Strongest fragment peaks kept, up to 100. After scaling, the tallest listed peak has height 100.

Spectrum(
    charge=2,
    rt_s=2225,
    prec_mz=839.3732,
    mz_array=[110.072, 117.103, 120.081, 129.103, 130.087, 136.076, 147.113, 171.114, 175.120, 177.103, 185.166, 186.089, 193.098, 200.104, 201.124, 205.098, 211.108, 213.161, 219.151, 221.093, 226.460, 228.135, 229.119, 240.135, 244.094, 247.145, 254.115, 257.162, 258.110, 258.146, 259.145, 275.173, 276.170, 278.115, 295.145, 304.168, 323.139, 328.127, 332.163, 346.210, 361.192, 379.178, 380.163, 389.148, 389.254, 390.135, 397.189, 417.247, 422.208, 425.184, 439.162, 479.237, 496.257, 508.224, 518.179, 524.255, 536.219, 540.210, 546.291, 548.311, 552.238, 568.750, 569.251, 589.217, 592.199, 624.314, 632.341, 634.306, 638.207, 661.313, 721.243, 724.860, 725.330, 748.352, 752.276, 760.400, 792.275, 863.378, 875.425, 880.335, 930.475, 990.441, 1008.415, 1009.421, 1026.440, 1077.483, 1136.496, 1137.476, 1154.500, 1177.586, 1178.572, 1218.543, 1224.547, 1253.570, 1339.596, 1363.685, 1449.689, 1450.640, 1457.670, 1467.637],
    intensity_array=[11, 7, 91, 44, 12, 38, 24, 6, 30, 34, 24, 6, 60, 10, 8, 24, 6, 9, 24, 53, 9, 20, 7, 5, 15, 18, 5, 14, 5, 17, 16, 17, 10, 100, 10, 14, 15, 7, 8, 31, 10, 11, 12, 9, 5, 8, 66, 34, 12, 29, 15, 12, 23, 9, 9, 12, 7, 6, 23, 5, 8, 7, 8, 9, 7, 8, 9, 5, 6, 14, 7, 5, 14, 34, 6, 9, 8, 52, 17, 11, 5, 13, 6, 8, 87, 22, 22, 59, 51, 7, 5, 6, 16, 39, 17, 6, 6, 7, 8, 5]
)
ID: GYGFVQYDSDEAAQK, 0.60 or GYGFVQYDSEDAAQK, 0.40
Observed mass: 1676.732 Da
Peak identities, assuming the first:
- 120.081: Imm-F
- 129.103: y1-H2O
- 130.087: y1-NH3
- 136.076: Imm-Y
- 147.113: y1
- 177.103: int(GF-CO)
- 193.098: a2
- 200.104: int(AQ)
- 205.098: int(GF)
- 219.151: int(FV-CO)
- 221.093: b2
- 228.135: int(VQ)
- 247.145: int(FV)
- 257.162: y2-H2O
- 258.146: y2-NH3
- 275.173: y2
- 278.115: b3
- 304.168: int(GFV)
- 346.210: y3
- 397.189: a4
- 417.247: y4
- 425.184: b4
- 496.257: a5
- 524.255: b5
- 546.291: y5
- 568.750: y10-H2O^2
- 569.251: y10-H2O^2+i
- 634.306: b6-H2O
- 661.313: y6
- 748.352: y7
- 863.378: y8
- 1009.421: y9-NH3
- 1026.440: y9
- 1136.496: y10-H2O
- 1137.476: y10-NH3
- 1154.500: y10
- 1253.570: y11
- 1457.670: y13

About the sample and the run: The proteins had been digested by trypsin. Fragmentation technique: HCD.